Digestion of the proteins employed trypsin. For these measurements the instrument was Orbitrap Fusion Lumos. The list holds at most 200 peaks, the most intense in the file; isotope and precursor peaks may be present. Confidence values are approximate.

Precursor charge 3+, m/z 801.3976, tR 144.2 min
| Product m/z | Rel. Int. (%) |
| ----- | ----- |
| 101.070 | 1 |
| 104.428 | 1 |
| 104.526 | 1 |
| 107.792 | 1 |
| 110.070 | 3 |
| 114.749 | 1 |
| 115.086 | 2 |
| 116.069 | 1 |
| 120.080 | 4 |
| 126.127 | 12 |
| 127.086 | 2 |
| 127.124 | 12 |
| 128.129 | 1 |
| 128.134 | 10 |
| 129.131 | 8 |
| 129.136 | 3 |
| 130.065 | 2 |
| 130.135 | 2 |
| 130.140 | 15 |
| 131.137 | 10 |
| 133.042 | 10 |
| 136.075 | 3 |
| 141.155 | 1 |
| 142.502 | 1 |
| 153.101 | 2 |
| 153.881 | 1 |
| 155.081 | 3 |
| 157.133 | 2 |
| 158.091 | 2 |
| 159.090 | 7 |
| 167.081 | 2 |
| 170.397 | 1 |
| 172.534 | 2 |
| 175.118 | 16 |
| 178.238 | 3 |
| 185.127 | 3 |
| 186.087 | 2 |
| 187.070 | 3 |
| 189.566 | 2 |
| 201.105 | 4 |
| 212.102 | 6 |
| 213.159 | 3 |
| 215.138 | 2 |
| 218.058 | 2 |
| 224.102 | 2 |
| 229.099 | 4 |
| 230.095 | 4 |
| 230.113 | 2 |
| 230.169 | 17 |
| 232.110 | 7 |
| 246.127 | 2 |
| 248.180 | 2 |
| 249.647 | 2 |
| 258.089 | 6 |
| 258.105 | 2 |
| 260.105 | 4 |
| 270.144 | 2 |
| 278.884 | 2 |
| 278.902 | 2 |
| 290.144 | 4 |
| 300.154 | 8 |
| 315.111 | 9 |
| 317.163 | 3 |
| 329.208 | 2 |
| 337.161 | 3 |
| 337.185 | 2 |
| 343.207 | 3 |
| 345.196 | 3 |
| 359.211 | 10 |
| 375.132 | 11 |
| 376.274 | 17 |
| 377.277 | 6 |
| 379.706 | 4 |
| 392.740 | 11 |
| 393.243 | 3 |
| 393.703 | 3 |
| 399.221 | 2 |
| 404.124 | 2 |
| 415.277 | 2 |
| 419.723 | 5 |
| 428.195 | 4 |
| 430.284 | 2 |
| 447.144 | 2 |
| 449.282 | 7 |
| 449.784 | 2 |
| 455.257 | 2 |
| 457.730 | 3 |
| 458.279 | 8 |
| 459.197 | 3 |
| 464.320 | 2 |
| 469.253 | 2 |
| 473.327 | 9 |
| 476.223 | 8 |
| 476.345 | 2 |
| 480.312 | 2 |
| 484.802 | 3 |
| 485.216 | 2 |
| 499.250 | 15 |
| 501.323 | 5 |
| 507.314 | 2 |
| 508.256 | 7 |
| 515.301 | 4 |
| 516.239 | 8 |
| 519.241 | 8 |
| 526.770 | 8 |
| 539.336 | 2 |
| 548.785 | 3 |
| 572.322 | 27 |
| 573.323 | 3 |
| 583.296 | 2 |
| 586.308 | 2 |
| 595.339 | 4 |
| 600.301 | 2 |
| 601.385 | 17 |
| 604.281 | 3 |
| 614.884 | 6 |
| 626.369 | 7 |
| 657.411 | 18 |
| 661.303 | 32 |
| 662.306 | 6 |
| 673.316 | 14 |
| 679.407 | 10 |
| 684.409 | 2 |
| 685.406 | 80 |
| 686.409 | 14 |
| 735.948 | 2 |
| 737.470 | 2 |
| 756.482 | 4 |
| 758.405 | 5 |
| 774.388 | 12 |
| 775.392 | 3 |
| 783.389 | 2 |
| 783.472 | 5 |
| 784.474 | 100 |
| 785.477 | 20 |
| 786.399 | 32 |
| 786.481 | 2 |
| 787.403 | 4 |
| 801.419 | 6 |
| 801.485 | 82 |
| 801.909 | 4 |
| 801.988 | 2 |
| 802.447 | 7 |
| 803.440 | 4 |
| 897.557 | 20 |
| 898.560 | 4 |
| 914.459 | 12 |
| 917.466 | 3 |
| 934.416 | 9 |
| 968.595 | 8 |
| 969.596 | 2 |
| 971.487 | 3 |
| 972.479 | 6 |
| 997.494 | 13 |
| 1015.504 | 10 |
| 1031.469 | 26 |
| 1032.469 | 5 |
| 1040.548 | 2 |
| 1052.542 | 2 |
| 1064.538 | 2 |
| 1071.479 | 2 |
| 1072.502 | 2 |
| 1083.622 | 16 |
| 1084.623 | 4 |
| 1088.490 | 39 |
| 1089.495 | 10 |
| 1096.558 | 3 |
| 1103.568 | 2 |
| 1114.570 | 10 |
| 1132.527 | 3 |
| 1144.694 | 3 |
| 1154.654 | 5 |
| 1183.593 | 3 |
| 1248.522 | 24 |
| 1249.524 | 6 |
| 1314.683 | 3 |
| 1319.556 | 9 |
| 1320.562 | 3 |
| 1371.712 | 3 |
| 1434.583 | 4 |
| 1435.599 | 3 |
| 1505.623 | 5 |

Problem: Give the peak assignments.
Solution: 175.118 (y1+ +R) | 290.144 (y2+ +D) | 476.223 (y3+ +W) | 604.281 (y4+ +Q) | 661.303 (y5+ +G) | 774.388 (y6+ +I) | 934.416 (y7+ +C[Carbamidomethyl]) | 1031.469 (y8+ +P) | 516.239 (y8++) | 1088.490 (y9+ +G) | 1248.522 (y10+ +C[Carbamidomethyl]) | 1319.556 (y11+ +A) | 1434.583 (y12+ +N[Deamidated]) | 1505.623 (y13+ +A) | 359.211 (b1+ +[TMT6plex]-E) | 458.279 (b2+ +V) | 515.301 (b3+ +G) | 572.322 (b4+ +G) | 685.406 (b5+ +I) | 784.474 (b6+ +V) | 897.557 (b7+ +L) | 968.595 (b8+ +A) | 1083.622 (b9+ +N[Deamidated]) | 1154.654 (b10+ +A) | 1314.683 (b11+ +C[Carbamidomethyl]) | 1371.712 (b12+ +G) | 158.091 (y1-NH3+) | 459.197 (y3-NH3+) | 430.284 (a2+) | 657.411 (a5+) | 756.482 (a6+) | 127.086 (int GP-CO) | 155.081 (int GP) | 157.133 (int LA-CO) | 185.127 (int LA) | 186.087 (int GQ) | 187.070 (int AN[Deamidated]) | 213.159 (int IV) | 218.058 (int C[Carbamidomethyl]G) | 230.095 (int PC[Carbamidomethyl]-CO) | 258.089 (int PC[Carbamidomethyl]) | 258.105 (int AN[Deamidated]A) | 300.154 (int LAN[Deamidated]) | 315.111 (int C[Carbamidomethyl]GP) | 399.221 (int VLAN[Deamidated]) | 404.124 (int N[Deamidated]AC[Carbamidomethyl]G) | 428.195 (int GPC[Carbamidomethyl]I) | 101.070 (imm(Q)) | 133.042 (imm(C(cam))) | 159.090 (imm(W)) | 230.169 (intact tag) | 126.127 (reporter ion) | 127.124 (reporter ion) | 128.129 (reporter ion) | 128.134 (reporter ion) | 129.131 (reporter ion) | 129.136 (reporter ion) | 130.135 (reporter ion) | 130.140 (reporter ion) | 131.137 (reporter ion) | 573.323 (b4+ iso1) | 662.306 (y5+ iso1) | 686.409 (b5+ iso1) | 775.392 (y6+ iso1) | 785.477 (b6+ iso1) | 786.481 (b6+ iso2) | 898.560 (b7+ iso1) | 969.596 (b8+ iso1) | 1032.469 (y8+ iso1) | 1084.623 (b9+ iso1) | 1089.495 (y9+ iso1) | 1249.524 (y10+ iso1) | 1320.562 (y11+ iso1)

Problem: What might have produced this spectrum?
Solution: [TMT6plex]-EVGGIVLAN[Deamidated]AC[Carbamidomethyl]GPC[Carbamidomethyl]IGQWDR, probability 0.99

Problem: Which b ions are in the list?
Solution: b1, b2, b3, b4, b5, b6, b7, b8, b9, b10, b11 and b12.